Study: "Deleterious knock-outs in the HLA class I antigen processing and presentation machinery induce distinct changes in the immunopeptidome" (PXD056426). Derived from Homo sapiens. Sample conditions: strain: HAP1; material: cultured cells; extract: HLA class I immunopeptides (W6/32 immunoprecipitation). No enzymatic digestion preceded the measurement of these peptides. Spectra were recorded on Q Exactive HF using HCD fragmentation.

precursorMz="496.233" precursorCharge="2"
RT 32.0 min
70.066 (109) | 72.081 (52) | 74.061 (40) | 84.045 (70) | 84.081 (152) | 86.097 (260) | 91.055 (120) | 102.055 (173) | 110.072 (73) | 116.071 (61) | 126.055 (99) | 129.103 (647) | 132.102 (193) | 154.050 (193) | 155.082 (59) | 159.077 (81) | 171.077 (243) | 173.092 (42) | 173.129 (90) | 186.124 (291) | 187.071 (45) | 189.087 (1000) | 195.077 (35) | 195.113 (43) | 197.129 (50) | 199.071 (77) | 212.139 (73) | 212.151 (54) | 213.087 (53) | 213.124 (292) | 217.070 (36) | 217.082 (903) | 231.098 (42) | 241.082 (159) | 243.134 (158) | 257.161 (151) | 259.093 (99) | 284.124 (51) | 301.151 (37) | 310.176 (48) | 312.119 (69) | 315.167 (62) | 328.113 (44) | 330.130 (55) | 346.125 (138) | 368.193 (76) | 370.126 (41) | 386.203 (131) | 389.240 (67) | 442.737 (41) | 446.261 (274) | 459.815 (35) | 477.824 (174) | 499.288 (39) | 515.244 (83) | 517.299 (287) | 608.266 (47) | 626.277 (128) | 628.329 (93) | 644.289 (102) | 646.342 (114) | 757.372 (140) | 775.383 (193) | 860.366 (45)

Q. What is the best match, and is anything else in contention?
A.
#1 SEEEAGKEL (90%)
#2 SEEEQKEL (5%)

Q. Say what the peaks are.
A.
* 84.045 = imm E-H2O
* 84.081 = imm K-NH3
* 86.097 = imm L/I
* 102.055 = imm E
* 132.102 = y1
* 186.124 = internal-GK
* 189.087 = a2
* 199.071 = b2-H2O
* 217.082 = b2
* 231.098 = internal-EE-CO
* 241.082 = internal-EE-H2O
* 243.134 = y2-H2O
* 257.161 = internal-AGK
* 259.093 = internal-EE
* 312.119 = internal-EEA-H2O
* 315.167 = internal-GKE
* 328.113 = b3-H2O
* 330.130 = internal-EEA
* 346.125 = b3
* 386.203 = internal-EAGK
* 389.240 = y3
* 446.261 = y4
* 499.288 = y5-H2O
* 517.299 = y5
* 628.329 = y6-H2O
* 646.342 = y6
* 757.372 = y7-H2O
* 775.383 = y7
* 860.366 = b8

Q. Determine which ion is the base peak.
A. m/z 189.087 is identified as a2, representing the first 2 residues (SE), charge 1+, minus CO.

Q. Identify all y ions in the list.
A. y1, y3, y4, y5, y6 and y7.

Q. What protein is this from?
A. Protein IWS1 homolog (IWS1, Q96ST2), residues 440 to 448.

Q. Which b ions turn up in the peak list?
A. b2, b3 and b8.